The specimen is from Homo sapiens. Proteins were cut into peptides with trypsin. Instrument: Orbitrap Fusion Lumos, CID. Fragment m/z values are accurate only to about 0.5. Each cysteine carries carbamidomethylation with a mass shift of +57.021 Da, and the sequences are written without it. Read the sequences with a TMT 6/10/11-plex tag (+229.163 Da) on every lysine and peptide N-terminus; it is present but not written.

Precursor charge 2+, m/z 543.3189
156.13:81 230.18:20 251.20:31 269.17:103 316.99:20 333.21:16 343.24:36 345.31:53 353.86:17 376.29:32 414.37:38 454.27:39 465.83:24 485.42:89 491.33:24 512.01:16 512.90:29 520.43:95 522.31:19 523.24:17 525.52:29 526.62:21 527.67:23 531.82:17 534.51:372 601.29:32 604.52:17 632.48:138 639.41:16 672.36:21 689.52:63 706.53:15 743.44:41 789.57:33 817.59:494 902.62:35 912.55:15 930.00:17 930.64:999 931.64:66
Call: LAAFGQLH
ID confidence: high, 99%
Mods: only the fixed ones
Formula: C48[13C]4H81N12[15N]O12
Error: +0.0 ppm
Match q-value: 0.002
Protein: Interleukin enhancer-binding factor 3 (ILF3, Q12906)
Position in protein: 324-331
Organism: Homo sapiens
Order taken from the database: none
Fragment annotation:
156.13 81 y1
230.18 20 ?
251.20 31 y2-H2O
269.17 103 y2
316.99 20 ?
333.21 16 ?
343.24 36 b1
345.31 53 ?
353.86 17 ?
376.29 32 ?
414.37 38 b2
454.27 39 y4
465.83 24 ?
485.42 89 b3
491.33 24 ?
512.01 16 ?
512.90 29 ?
520.43 95 ?
522.31 19 ?
523.24 17 ?
525.52 29 ?
526.62 21 ?
527.67 23 ?
531.82 17 ?
534.51 372 precursor-H2O++
601.29 32 y5
604.52 17 ?
632.48 138 b4
639.41 16 ?
672.36 21 y6
689.52 63 b5
706.53 15 ?
743.44 41 y7
789.57 33 a6
817.59 494 b6
902.62 35 a7
912.55 15 ?
930.00 17 ?
930.64 999 b7
931.64 66 b7 iso1